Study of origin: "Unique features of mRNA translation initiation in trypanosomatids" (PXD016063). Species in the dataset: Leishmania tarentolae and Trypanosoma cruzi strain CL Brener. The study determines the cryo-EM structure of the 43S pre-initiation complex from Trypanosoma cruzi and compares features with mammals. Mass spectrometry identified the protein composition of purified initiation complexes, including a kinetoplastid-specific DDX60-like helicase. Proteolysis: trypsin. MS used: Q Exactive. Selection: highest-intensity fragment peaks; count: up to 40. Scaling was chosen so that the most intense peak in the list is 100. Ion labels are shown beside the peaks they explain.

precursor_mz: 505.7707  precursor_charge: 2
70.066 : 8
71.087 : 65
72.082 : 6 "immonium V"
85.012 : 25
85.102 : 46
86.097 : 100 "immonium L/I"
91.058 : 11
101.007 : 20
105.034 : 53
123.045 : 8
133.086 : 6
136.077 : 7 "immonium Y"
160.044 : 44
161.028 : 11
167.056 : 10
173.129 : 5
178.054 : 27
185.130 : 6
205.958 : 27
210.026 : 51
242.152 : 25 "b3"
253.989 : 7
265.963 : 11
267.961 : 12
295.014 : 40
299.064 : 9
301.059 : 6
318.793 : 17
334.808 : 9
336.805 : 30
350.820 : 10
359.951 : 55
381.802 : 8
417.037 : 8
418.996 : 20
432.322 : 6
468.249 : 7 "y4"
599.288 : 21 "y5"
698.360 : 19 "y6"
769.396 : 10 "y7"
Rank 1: GALAVMSYAK (confidence 90%)
PTMs: none; Mass error: +0.2 ppm; Explained intensity: 23%; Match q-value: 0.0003; Neutral mass: 1009.527 Da; Order not shown by the fragments: G1-L3, S7-K10